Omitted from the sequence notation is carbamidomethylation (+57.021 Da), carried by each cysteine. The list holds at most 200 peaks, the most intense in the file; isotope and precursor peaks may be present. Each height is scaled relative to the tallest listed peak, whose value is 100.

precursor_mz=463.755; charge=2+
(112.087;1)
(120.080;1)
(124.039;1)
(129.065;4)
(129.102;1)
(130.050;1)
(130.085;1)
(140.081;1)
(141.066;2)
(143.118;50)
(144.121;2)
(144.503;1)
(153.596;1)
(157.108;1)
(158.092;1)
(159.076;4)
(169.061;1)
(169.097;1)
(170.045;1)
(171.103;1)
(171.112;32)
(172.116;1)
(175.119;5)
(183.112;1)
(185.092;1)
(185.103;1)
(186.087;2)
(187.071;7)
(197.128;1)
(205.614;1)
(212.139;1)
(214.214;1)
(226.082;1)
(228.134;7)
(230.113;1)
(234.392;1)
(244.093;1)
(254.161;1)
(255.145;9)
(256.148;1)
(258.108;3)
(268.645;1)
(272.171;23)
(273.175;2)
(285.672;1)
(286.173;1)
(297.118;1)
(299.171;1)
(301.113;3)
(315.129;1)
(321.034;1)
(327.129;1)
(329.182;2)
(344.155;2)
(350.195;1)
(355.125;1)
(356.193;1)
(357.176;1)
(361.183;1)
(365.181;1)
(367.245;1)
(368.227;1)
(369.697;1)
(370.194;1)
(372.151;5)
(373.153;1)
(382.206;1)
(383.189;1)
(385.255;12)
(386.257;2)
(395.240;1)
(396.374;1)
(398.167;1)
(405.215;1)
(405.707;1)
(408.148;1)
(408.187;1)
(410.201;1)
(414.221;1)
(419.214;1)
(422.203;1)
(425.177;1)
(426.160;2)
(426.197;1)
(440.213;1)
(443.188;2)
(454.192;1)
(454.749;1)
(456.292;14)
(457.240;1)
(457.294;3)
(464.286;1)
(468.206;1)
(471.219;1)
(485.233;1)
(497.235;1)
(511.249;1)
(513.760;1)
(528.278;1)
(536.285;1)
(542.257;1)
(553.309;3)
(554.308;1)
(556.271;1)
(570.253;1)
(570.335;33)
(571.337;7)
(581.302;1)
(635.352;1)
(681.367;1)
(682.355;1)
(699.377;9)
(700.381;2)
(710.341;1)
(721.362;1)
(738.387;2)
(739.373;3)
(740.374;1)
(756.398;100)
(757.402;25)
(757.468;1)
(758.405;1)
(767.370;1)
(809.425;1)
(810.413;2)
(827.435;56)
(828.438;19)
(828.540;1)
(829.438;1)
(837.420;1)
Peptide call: VAGENALPR, very strong
Mods: none; Calculated monoisotopic mass: 925.4981 Da; Measured neutral mass: 925.495 Da; Stretches of unproven order: none
Peak labels:
112.09: imm(R-NH3)
129.07: int AG
143.12: a_2
144.12: a_2 iso1
157.11: y_1-H2O
158.09: y_1-NH3
159.08: int GE-CO
169.06: int GE-H2O
171.11: b_2
172.12: b_2 iso1
175.12: y_1
186.09: int NA
187.07: int GE
226.08: int EN-H2O
228.13: b_3
244.09: int EN
254.16: y_2-H2O
255.15: y_2-NH3
256.15: y_2-NH3 iso1
258.11: int AGE
272.17: y_2
273.18: y_2 iso1
285.67: y_5^2
286.17: y_5^2 iso1
297.12: int ENA-H2O
299.17: int NAL
301.11: int GEN
315.13: int ENA
329.18: a_4
350.20: y_6^2
357.18: b_4
367.25: y_3-H2O
368.23: y_3-NH3
369.70: y_7-H2O^2
370.19: y_7-NH3^2
372.15: int AGEN
373.15: int AGEN iso1
385.26: y_3
386.26: y_3 iso1
405.22: y_8-H2O^2
405.71: y_8-NH3^2
414.22: y_8^2
454.19: b_5-NH3
454.75: prec-H2O^2
456.29: y_4
457.29: y_4 iso1
471.22: b_5
542.26: b_6
553.31: y_5-NH3
554.31: y_5-NH3 iso1
570.34: y_5
571.34: y_5 iso1
681.37: y_6-H2O
682.36: y_6-NH3
699.38: y_6
700.38: y_6 iso1
738.39: y_7-H2O
739.37: y_7-NH3
740.37: y_7-NH3 iso1
756.40: y_7
757.40: y_7 iso1
758.41: y_7 iso2
809.43: y_8-H2O
810.41: y_8-NH3
827.44: y_8
828.44: y_8 iso1
829.44: y_8 iso2

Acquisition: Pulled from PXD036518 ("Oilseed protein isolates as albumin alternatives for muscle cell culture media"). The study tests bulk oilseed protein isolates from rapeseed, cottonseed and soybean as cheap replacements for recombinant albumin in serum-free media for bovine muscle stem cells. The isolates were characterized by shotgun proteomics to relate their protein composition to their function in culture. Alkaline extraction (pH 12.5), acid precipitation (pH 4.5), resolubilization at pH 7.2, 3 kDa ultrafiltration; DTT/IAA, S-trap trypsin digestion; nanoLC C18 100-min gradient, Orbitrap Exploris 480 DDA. The sample: organism: Glycine max; material: soybean protein isolate; extract: alkaline extraction, acid precipitation, soluble at pH 7.2, ultrafiltration 3 kDa. Protease used: trypsin. Note that the data were acquired on Orbitrap Exploris 480 with HCD fragmentation.